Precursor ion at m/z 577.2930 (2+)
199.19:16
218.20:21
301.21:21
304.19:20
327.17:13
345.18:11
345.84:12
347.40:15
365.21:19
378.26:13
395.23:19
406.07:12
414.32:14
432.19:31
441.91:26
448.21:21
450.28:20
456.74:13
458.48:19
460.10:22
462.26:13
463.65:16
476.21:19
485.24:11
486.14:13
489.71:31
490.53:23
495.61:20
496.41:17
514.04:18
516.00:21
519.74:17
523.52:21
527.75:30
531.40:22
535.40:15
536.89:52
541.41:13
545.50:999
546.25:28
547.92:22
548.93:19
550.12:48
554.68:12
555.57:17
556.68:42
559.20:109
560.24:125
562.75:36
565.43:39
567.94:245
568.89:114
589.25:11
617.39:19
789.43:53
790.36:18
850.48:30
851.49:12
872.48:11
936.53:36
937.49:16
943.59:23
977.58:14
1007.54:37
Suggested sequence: FRGNNTVM[+15.9949]AK (secure, 98%)
Chemical formula: C48H80N16O15S | Calculated monoisotopic mass: 1152.5710 Da | Error: +0.4 ppm | Intensity explained: 18% | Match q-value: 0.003 | Protein: DNA-directed RNA polymerase subunit beta (rpoB, Q932F8) | Protein positions: 595-604 | Species: Staphylococcus aureus | Order not fixed by the main ion series: F1-R2, G3-N5, T6-V7
What each peak is:
199.19:16 "?"
218.20:21 "y2"
301.21:21 "?"
304.19:20 "?"
327.17:13 "?"
345.18:11 "?"
345.84:12 "?"
347.40:15 "?"
365.21:19 "?"
378.26:13 "?"
395.23:19 "?"
406.07:12 "?"
414.32:14 "?"
432.19:31 "?"
441.91:26 "?"
448.21:21 "?"
450.28:20 "?"
456.74:13 "?"
458.48:19 "?"
460.10:22 "?"
462.26:13 "?"
463.65:16 "?"
476.21:19 "?"
485.24:11 "?"
486.14:13 "?"
489.71:31 "?"
490.53:23 "?"
495.61:20 "?"
496.41:17 "?"
514.04:18 "?"
516.00:21 "?"
519.74:17 "?"
523.52:21 "?"
527.75:30 "?"
531.40:22 "?"
535.40:15 "?"
536.89:52 "?"
541.41:13 "?"
545.50:999 "?"
546.25:28 "?"
547.92:22 "?"
548.93:19 "?"
550.12:48 "?"
554.68:12 "?"
555.57:17 "?"
556.68:42 "?"
559.20:109 "?"
560.24:125 "?"
562.75:36 "?"
565.43:39 "y5"
567.94:245 "p-H2O^2"
568.89:114 "?"
589.25:11 "?"
617.39:19 "?"
789.43:53 "b7"
790.36:18 "b7 13C"
850.48:30 "y8"
851.49:12 "y8 13C"
872.48:11 "?"
936.53:36 "b8"
937.49:16 "b8 13C"
943.59:23 "?"
977.58:14 "?"
1007.54:37 "b9"

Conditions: The material is from Staphylococcus aureus. Experimental condition: genotype: srtA deletion; treatment: albumin bait; extract: albumin pull-down. Enzymatic digestion was performed using trypsin. Which instrument and fragmentation? LTQ Orbitrap Elite and CID. Expect fragment mass errors of up to 0.5 m/z.